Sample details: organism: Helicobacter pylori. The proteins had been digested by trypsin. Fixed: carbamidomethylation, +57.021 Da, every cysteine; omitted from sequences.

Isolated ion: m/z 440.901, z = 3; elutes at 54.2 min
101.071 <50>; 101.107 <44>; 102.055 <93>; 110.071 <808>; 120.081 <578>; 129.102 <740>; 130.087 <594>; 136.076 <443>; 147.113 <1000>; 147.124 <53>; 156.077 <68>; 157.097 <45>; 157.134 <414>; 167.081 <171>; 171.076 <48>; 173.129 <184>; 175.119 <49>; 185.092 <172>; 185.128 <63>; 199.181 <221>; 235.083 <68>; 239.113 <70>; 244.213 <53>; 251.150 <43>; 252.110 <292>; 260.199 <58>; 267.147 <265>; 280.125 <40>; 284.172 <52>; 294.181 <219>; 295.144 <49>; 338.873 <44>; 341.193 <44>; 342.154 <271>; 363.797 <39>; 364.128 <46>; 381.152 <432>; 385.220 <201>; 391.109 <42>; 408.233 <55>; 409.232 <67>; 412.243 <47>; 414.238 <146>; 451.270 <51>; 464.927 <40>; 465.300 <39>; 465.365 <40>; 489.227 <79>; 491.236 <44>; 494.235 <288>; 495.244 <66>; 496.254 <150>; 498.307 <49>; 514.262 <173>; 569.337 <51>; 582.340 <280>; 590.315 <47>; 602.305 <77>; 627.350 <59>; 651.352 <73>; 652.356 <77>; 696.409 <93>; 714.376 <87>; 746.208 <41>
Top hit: NHEILSLETHK (99%)
PTMs: none
Formula: C57H93N17O19
Backbone bonds with an ion: 9 of 10
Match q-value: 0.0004
Order not fixed by the main ion series: N1-H2
Fragment matches:
| m/z | ion |
|---|---|
| 147.113 | y1 +K |
| 284.172 | y2 +H |
| 385.220 | y3 +T |
| 514.262 | y4 +E |
| 627.350 | y5 +L |
| 714.376 | y6 +S |
| 414.238 | y7^2 +L |
| 252.110 | b2 +NH |
| 381.152 | b3 +E |
| 494.235 | b4 +I |
| 129.102 | y1-H2O |
| 130.087 | y1-NH3 |
| 267.147 | y2-NH3 |
| 496.254 | y4-H2O |
| 235.083 | b2-NH3 |
| 364.128 | b3-NH3 |
| 239.113 | TH internal |
| 101.107 | immonium K |
| 102.055 | immonium E |
| 110.071 | immonium H |